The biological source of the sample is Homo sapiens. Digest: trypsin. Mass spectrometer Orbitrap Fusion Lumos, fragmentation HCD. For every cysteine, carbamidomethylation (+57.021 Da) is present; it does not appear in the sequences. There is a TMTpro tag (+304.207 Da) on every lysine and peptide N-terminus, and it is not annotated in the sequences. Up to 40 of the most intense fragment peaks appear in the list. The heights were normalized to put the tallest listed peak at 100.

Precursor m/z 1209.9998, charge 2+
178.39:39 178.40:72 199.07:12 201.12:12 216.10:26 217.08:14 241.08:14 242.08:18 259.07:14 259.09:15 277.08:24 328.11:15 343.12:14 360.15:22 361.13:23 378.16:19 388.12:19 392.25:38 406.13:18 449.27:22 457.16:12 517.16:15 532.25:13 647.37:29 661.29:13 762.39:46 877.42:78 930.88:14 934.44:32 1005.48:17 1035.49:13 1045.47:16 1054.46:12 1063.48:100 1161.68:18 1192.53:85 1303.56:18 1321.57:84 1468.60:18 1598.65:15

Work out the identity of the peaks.
378.16 is y(4), 392.25 is b(1) +S, 449.27 is b(2) +G, 647.37 is b(4) +PT, 762.39 is b(5) +D, 877.42 is b(6) +D, 934.44 is b(7) +G, 1063.48 is b(8) +E, 1192.53 is b(9) +E, 1321.57 is b(10) +E, 1468.60 is b(11) +M(ox), 360.15 is y(4)-H2O, 361.13 is y(4)-NH3, 1045.47 is b(8)-H2O, 1303.56 is b(10)-H2O, 1035.49 is a(8), 199.07 is int(TD-H2O), 201.12 is int(TV), 216.10 is int(TN), 217.08 is int(TD), 241.08 is int(EE-H2O), 259.07 is int(EM(ox)-H2O), 259.09 is int(EE), 277.08 is int(EM(ox)), 388.12 is int(EEM(ox)-H2O), 406.13 is int(EEM(ox))

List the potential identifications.
SGPTDDGEEEM(ox)EEDTVTNGS (99%)

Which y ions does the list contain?
y4.

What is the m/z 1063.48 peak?
m/z 1063.48 represents b(8), namely the first 8 residues (SGPTDDGE), charge 1+.

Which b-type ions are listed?
b1, b2, b4, b5, b6, b7, b8, b9, b10 and b11.

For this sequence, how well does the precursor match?
By calculation the m/z is 1209.9985, which means an error of +1.1 ppm.